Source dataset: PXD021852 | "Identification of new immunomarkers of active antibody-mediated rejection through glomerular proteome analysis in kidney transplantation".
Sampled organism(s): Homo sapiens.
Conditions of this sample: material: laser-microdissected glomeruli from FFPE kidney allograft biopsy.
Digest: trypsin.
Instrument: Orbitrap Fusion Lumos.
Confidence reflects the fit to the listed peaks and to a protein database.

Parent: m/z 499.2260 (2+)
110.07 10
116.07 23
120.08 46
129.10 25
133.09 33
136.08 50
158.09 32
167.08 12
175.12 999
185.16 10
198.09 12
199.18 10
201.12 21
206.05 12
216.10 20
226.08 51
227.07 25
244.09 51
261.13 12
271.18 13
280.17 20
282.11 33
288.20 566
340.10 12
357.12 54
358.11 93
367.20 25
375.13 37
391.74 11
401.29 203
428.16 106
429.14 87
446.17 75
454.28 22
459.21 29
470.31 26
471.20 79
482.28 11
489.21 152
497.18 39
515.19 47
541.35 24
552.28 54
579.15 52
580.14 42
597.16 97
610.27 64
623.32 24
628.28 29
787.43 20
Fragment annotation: 175.12 is y1; 288.20 is y2; 401.29 is y3; 552.28 is y4; 623.32 is y5; 244.09 is b2; 375.13 is b3; 446.17 is b4; 597.16 is b5; 158.09 is y1-NH3; 271.18 is y2-NH3; 226.08 is b2-H2O; 227.07 is b2-NH3; 357.12 is b3-H2O; 358.11 is b3-NH3; 428.16 is b4-H2O; 429.14 is b4-NH3; 579.15 is b5-H2O; 580.14 is b5-NH3; 216.10 is a2
Call: QDMAC(+47.98)LIR
Confidence: 0.90
PTMs: trioxidation on C5
Matched intensity: 75%
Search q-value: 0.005